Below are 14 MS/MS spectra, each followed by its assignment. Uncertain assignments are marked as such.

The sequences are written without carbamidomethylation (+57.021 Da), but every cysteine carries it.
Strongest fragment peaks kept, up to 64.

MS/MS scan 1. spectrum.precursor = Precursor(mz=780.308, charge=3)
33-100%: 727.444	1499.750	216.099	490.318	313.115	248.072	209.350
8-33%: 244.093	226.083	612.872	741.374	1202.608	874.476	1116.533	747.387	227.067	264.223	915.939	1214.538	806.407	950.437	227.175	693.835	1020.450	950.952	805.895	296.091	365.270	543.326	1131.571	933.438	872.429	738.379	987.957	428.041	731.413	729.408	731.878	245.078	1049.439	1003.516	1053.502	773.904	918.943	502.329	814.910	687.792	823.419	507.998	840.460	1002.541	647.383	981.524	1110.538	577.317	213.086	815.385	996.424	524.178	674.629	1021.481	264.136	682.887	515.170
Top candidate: NES(+79.97)SDEIS(+79.97)DAEQM(+15.99)PQHTLK(+4.03)
Reliability: 0.90
Other contenders: NESS(+79.97)DEIS(+79.97)DAEQM(+15.99)PQHTLK(+4.03) (prob. 0.10)
Too few site-determining ions to place the modification firmly.
Peak identities, taking the likeliest candidate:
* 216.099 = a2
* 226.083 = b2-H2O
* 227.067 = b2-NH3
* 244.093 = b2
* 245.078 = DE internal
* 264.223 = y2
* 313.115 = b3-H3PO4
* 365.270 = y3
* 502.329 = y4
* 515.170 = b5-H3PO4
* 693.835 = y12-H3PO4^2+
* 727.444 = y6
* 814.910 = y14-H3PO4^2+
* 874.476 = y7
* 915.939 = y16-H3PO4^2+
* 1002.541 = y8
* 1131.571 = y9
* 1202.608 = y10
* 1499.750 = y13-H3PO4

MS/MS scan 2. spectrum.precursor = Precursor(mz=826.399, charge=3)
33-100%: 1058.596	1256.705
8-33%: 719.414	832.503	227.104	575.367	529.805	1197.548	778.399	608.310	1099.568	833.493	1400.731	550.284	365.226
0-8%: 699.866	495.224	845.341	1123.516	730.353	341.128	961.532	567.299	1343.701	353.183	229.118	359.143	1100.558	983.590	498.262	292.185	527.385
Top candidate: QLQQS(+79.97)PTPTCPTPELGSPLPSR(+6.02)
Reliability: 0.60
Other contenders: QLQQSPT(+79.97)PTCPTPELGSPLPSR(+6.02) (prob. 0.25)
Too few site-determining ions to place the modification firmly.
Peak identities, taking the likeliest candidate:
* 227.104 = PE internal
* 341.128 = PTC-H2O internal
* 353.183 = b3-NH3
* 359.143 = PTC internal
* 365.226 = y3
* 498.262 = b4
* 529.805 = y10^2+
* 567.299 = b5-H3PO4
* 575.367 = y5
* 699.866 = y13-H2O^2+
* 719.414 = y7
* 832.503 = y8
* 961.532 = y9
* 1058.596 = y10
* 1123.516 = b10-H3PO4
* 1256.705 = y12

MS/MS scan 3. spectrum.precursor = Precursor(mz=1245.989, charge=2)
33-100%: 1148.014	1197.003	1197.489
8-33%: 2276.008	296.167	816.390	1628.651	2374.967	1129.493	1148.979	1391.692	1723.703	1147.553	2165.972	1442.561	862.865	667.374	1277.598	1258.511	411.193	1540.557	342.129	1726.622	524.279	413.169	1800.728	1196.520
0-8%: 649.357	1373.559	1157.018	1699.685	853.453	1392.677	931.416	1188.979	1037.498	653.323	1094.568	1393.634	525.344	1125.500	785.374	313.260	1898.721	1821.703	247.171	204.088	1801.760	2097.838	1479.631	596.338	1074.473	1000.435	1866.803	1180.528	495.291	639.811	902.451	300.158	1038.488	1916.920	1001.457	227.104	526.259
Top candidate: K(+4.03)NTFTAWS(+79.97)DEES(+79.97)DYEIDDR(+6.02)
Reliability: 0.99
Other contenders: none close
Peak identities:
* 247.171 = b2
* 296.167 = y2
* 411.193 = y3
* 495.291 = b4
* 524.279 = y4
* 596.338 = b5
* 649.357 = b6-H2O
* 653.323 = y5
* 667.374 = b6
* 816.390 = y6
* 853.453 = b7
* 931.416 = y7
* 1000.435 = y8-H3PO4
* 1037.498 = b9-H3PO4
* 1197.003 = p-H3PO4^2+
* 1258.511 = y10-H3PO4
* 1373.559 = y11-H3PO4
* 1540.557 = y12-H3PO4
* 1726.622 = y13-H3PO4
* 1898.721 = y15-H3PO4
* 2097.838 = b17-H3PO4

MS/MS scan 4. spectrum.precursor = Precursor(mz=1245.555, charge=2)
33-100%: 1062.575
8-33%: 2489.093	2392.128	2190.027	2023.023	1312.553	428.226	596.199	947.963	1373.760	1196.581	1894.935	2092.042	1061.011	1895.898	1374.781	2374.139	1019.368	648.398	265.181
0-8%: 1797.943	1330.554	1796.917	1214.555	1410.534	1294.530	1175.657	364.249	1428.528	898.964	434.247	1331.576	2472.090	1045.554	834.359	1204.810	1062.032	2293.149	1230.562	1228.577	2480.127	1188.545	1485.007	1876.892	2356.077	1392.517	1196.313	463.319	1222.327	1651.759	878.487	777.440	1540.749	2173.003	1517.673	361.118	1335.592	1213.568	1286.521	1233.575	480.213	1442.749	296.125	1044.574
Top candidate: TTS(+79.97)PEPQES(+79.97)PTLPSTEGQVVNK(+4.03)
Reliability: 0.85
Other contenders: T(+79.97)TSPEPQES(+79.97)PTLPSTEGQVVNK(+4.03) (prob. 0.10)
Too few site-determining ions to place the modification firmly.
Peak identities, taking the likeliest candidate:
* 265.181 = y2
* 364.249 = y3
* 463.319 = y4
* 596.199 = b5
* 648.398 = y6
* 777.440 = y7
* 878.487 = y8
* 898.964 = y17-H3PO4^2+
* 947.963 = y17^2+
* 1019.368 = b9-H3PO4
* 1044.574 = y10-H2O
* 1045.554 = y10-NH3
* 1061.011 = y19^2+
* 1062.575 = y10
* 1175.657 = y11
* 1330.554 = b12-H3PO4
* 1373.760 = y13
* 1410.534 = b12-H2O
* 1428.528 = b12
* 1540.749 = y14
* 1796.917 = y17-H3PO4
* 1876.892 = y17-H2O
* 2023.023 = y19-H3PO4
* 2190.027 = y20-H3PO4

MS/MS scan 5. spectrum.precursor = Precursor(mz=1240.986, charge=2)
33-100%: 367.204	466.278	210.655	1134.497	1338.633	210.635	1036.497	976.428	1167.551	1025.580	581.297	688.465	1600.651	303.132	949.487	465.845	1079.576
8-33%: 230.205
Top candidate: SQSSS(+79.97)LLDM(+15.99)GNMSAS(+79.97)DLDVADR(+6.02)
Reliability: 0.40
Other contenders: SQSS(+79.97)SLLDM(+15.99)GNMSAS(+79.97)DLDVADR(+6.02) (prob. 0.30); S(+79.97)QSSSLLDM(+15.99)GNMSAS(+79.97)DLDVADR(+6.02) (prob. 0.10); SQS(+79.97)SSLLDM(+15.99)GNMSAS(+79.97)DLDVADR(+6.02) (prob. 0.05)
Too few site-determining ions to place the modification firmly.
Peak identities, taking the likeliest candidate:
* 303.132 = b3
* 367.204 = y3
* 466.278 = y4
* 581.297 = y5
* 949.487 = y9-H3PO4
* 976.428 = y8
* 1036.497 = y10-H3PO4
* 1134.497 = y10
* 1167.551 = y11-H3PO4
* 1338.633 = y13-H3PO4
* 1600.651 = y15-H3PO4

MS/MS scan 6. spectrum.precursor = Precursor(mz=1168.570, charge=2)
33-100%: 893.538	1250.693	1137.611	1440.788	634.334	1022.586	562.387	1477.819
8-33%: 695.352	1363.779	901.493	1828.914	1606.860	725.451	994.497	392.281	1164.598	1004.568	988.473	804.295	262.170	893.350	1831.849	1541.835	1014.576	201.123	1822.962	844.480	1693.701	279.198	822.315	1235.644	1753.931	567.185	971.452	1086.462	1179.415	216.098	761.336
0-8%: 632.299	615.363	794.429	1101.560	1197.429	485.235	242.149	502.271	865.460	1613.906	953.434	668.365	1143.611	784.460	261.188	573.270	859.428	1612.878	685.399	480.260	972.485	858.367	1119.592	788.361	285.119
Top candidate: SLSQS(+79.97)FENLLDEPAYGLIQK(+4.03)
Reliability: 0.55
Other contenders: SLS(+79.97)QSFENLLDEPAYGLIQK(+4.03) (prob. 0.35); S(+79.97)LSQSFENLLDEPAYGLIQK(+4.03) (prob. 0.05)
Too few site-determining ions to place the modification firmly.
Peak identities, taking the likeliest candidate:
* 201.123 = b2
* 216.098 = SQ internal
* 242.149 = IQ internal
* 261.188 = y2-H2O
* 262.170 = y2-NH3
* 279.198 = y2
* 392.281 = y3
* 485.235 = b5-H3PO4
* 502.271 = PAYGL internal
* 562.387 = y5
* 632.299 = b6-H3PO4
* 725.451 = y6
* 893.538 = y8
* 988.473 = b9-H3PO4
* 1004.568 = y9-H2O
* 1022.586 = y9
* 1086.462 = b9
* 1101.560 = b10-H3PO4
* 1119.592 = p-H3PO4^2+
* 1137.611 = y10
* 1250.693 = y11
* 1363.779 = y12
* 1477.819 = y13
* 1606.860 = y14
* 1753.931 = y15
* 1822.962 = y16-H3PO4

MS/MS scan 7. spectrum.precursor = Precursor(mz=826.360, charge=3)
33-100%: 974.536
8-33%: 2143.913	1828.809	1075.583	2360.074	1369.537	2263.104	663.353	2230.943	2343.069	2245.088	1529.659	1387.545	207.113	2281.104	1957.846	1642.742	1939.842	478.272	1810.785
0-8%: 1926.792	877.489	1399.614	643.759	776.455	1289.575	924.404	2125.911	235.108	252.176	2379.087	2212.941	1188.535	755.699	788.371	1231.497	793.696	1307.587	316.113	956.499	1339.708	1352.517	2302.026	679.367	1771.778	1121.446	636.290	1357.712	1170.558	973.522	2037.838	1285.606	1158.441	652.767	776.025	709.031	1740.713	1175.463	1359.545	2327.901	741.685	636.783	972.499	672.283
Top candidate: SS(+79.97)PVNNHHS(+79.97)PGQTPTLGQPEAR(+6.02)
Reliability: 0.50
Other contenders: S(+79.97)SPVNNHHS(+79.97)PGQTPTLGQPEAR(+6.02) (prob. 0.30); S(+79.97)S(+79.97)PVNNHHSPGQTPTLGQPEAR(+6.02) (prob. 0.10)
Too few site-determining ions to place the modification firmly.
Peak identities, taking the likeliest candidate:
* 252.176 = y2
* 478.272 = y4
* 652.767 = b12-H3PO4^2+
* 663.353 = y6
* 679.367 = y13^2+
* 741.685 = y20^3+
* 793.696 = p-H3PO4^3+
* 877.489 = y8
* 974.536 = y9
* 1075.583 = y10
* 1339.708 = y13-H2O
* 1357.712 = y13

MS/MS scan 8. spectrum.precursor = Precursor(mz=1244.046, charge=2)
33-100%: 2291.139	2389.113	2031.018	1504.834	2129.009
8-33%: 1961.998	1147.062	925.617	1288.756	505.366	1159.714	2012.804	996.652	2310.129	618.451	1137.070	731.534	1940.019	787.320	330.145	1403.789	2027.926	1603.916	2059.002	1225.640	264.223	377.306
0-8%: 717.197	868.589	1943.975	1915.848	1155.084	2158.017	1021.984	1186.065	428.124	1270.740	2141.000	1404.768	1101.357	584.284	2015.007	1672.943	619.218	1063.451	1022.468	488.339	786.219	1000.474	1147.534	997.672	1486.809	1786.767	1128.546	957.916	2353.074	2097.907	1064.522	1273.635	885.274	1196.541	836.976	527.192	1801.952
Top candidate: YPS(+79.97)CES(+79.97)VTDEYAGHLIQILK(+4.03)
Reliability: 0.99
Other contenders: none close
Peak identities:
* 264.223 = y2
* 330.145 = b3-H3PO4
* 377.306 = y3
* 428.124 = b3
* 488.339 = y4-NH3
* 505.366 = y4
* 618.451 = y5
* 619.218 = b5-H3PO4
* 717.197 = b5
* 731.534 = y6
* 786.219 = b6-H3PO4
* 868.589 = y7
* 925.617 = y8
* 996.652 = y9
* 1021.984 = y17-NH3^2+
* 1063.451 = b18-H3PO4^2+
* 1101.357 = b9-H3PO4
* 1159.714 = y10
* 1270.740 = y11-H2O
* 1288.756 = y11
* 1403.789 = y12
* 1486.809 = y13-H2O
* 1504.834 = y13
* 1603.916 = y14
* 1801.952 = y16-H3PO4
* 1961.998 = y17-H3PO4
* 2012.804 = b17-H3PO4
* 2129.009 = y18-H3PO4

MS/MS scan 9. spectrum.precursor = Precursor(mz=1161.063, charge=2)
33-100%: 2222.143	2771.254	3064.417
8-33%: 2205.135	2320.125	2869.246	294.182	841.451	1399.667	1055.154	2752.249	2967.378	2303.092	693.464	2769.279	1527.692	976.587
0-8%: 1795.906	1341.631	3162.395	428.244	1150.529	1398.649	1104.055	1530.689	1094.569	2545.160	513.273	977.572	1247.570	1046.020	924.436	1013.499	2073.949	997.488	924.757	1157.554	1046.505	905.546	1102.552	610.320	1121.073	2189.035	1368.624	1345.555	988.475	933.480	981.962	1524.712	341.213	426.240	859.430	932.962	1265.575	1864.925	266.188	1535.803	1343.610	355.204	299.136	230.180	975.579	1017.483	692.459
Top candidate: K(+4.03)PES(+79.97)PYGNLCDAPDSPR(+6.02)PVK(+4.03)
Reliability: 0.90
Other contenders: none close
Peak identities:
* 230.180 = b2
* 341.213 = b3-H2O
* 428.244 = b4-H3PO4
* 693.464 = y6
* 859.430 = b8-H3PO4
* 905.546 = y8
* 932.962 = y17-H3PO4^2+
* 976.587 = y9
* 981.962 = y17^2+
* 997.488 = y18-H3PO4^2+
* 1046.020 = y19-H3PO4^2+
* 1247.570 = b11-H3PO4
* 1345.555 = b11
* 1530.689 = b14-H3PO4
* 1535.803 = y14
* 1795.906 = y16
* 1864.925 = y17-H3PO4
* 2073.949 = y18-H2O
* 2189.035 = y19

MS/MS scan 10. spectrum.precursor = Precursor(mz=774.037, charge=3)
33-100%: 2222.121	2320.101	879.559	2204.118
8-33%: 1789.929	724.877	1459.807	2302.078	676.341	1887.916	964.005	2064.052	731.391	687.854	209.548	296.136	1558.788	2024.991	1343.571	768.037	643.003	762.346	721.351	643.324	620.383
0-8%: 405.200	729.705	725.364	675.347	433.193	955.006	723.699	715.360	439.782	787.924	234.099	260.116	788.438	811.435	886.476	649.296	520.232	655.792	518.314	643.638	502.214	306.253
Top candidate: GTHHSQNPSPGSSS(+79.97)PR(+6.02)PSVVGR(+6.02)
Reliability: 0.85
Other contenders: none close
Peak identities:
* 296.136 = b3
* 405.200 = a4
* 433.193 = b4
* 502.214 = b5-H2O
* 518.314 = y10-H3PO4^2+
* 520.232 = b5
* 620.383 = y6
* 687.854 = y13^2+
* 721.351 = y20^3+
* 768.037 = p-H2O^3+
* 787.924 = y16-H3PO4^2+
* 879.559 = y8
* 964.005 = y19-H3PO4^2+
* 1343.571 = b14-H3PO4
* 1558.788 = y15
* 1789.929 = y18-H3PO4
* 1887.916 = y18
* 2024.991 = y19
* 2064.052 = y20-H3PO4
* 2320.101 = p

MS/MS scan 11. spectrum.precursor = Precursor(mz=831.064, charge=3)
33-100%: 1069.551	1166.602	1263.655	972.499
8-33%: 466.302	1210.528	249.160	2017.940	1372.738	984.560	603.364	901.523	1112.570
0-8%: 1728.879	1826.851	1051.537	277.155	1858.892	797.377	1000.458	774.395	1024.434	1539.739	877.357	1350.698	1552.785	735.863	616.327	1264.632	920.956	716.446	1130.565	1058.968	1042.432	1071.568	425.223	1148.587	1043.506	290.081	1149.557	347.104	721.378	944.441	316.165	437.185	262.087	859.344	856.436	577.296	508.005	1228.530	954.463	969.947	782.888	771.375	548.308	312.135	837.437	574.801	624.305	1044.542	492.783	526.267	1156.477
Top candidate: IPMT(+79.97)PTSSFVSPPPPTASPHSNR(+6.02)
Reliability: 0.50
Other contenders: IPMTPTS(+79.97)SFVSPPPPTASPHSNR(+6.02) (prob. 0.20); IPMTPT(+79.97)SSFVSPPPPTASPHSNR(+6.02) (prob. 0.10); IPMTPTSS(+79.97)FVSPPPPTASPHSNR(+6.02) (prob. 0.05)
Too few site-determining ions to place the modification firmly.
Peak identities, taking the likeliest candidate:
* 425.223 = b4-H3PO4
* 574.801 = y11-H2O^2+
* 616.327 = y5
* 774.395 = y7
* 877.357 = b8-H2O
* 972.499 = y9
* 1042.432 = b9
* 1051.537 = y10-H2O
* 1069.551 = y10
* 1130.565 = b11-H3PO4
* 1148.587 = y11-H2O
* 1166.602 = y11
* 1210.528 = b11-H2O
* 1228.530 = b11
* 1263.655 = y12
* 1350.698 = y13

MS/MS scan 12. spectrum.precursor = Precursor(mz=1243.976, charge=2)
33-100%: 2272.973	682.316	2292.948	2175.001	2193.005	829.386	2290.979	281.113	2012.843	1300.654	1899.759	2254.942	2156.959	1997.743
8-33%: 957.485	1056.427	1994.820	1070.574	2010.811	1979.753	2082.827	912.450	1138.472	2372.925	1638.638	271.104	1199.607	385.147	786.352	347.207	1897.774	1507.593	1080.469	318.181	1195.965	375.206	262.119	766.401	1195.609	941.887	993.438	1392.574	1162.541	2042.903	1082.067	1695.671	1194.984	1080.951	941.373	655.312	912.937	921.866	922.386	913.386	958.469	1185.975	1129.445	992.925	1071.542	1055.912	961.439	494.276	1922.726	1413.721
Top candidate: S(+79.97)GSSS(+79.97)PDS(+79.97)EITELKFPSINHD
Reliability: 0.35
Other contenders: SGSS(+79.97)S(+79.97)PDS(+79.97)EITELKFPSINHD (prob. 0.15); S(+79.97)GSS(+79.97)SPDS(+79.97)EITELKFPSINHD (prob. 0.15); S(+79.97)GS(+79.97)SSPDS(+79.97)EITELKFPSINHD (prob. 0.15)
Too few site-determining ions to place the modification firmly.
Peak identities, taking the likeliest candidate:
* 271.104 = y2
* 385.147 = y3
* 682.316 = y6
* 829.386 = y7
* 912.450 = y16-H3PO4^2+
* 957.485 = y8
* 961.439 = y16^2+
* 1194.984 = p-H3PO4^2+
* 1199.607 = y10
* 1300.654 = y11

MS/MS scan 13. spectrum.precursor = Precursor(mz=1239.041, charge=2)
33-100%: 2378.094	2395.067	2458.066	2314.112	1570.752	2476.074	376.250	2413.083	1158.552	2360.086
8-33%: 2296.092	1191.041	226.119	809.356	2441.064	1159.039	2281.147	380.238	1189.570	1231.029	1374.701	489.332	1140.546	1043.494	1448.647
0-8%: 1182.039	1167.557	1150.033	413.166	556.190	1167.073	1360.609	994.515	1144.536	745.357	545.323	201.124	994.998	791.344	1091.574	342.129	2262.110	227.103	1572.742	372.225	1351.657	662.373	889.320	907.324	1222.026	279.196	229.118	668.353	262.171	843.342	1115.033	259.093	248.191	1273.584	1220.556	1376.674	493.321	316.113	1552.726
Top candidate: EM(+15.99)DTAR(+6.02)T(+79.97)PLSEAEFEEIMNR(+6.02)
Reliability: 0.75
Other contenders: EM(+15.99)DT(+79.97)AR(+6.02)TPLSEAEFEEIMNR(+6.02) (prob. 0.10)
Too few site-determining ions to place the modification firmly.
Peak identities, taking the likeliest candidate:
* 668.353 = y5
* 809.356 = b7-H3PO4
* 889.320 = b7-H2O
* 907.324 = b7
* 994.515 = y17-H3PO4^2+
* 1043.494 = y17^2+
* 1144.536 = y9
* 1273.584 = y10
* 1360.609 = y11
* 1552.726 = y13-H2O
* 1570.752 = y13

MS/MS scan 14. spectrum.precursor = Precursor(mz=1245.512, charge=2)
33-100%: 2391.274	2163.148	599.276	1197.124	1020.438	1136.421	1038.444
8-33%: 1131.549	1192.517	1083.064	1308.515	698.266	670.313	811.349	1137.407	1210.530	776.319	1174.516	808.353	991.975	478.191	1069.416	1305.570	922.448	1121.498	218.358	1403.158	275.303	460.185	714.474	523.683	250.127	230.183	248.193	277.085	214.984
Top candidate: SASSYSDIEEIATPDSS(+79.97)APSS(+79.97)PK(+4.03)
Reliability: 0.40
Other contenders: SASSYSDIEEIATPDS(+79.97)SAPSS(+79.97)PK(+4.03) (prob. 0.35); SASSYSDIEEIATPDSS(+79.97)APS(+79.97)SPK(+4.03) (prob. 0.05); SASSYSDIEEIATPDS(+79.97)SAPS(+79.97)SPK(+4.03) (prob. 0.05)
Too few site-determining ions to place the modification firmly.
Peak identities, taking the likeliest candidate:
* 230.183 = y2-H2O
* 248.193 = y2
* 478.191 = b5-H2O
* 599.276 = y5
* 670.313 = y6
* 698.266 = b7
* 811.349 = b8
* 1038.444 = y10-H3PO4
* 1136.421 = y10
* 1210.530 = y12-H3PO4
* 1308.515 = y12

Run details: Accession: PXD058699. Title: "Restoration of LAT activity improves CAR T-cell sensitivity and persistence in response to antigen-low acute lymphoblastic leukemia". The sample analysed here came from Homo sapiens. The protein sample was treated with trypsin for digestion. Acquisition was done on Q Exactive HF-X. Processing: isotope clusters collapsed and converted to charge 1; other peaks left as measured.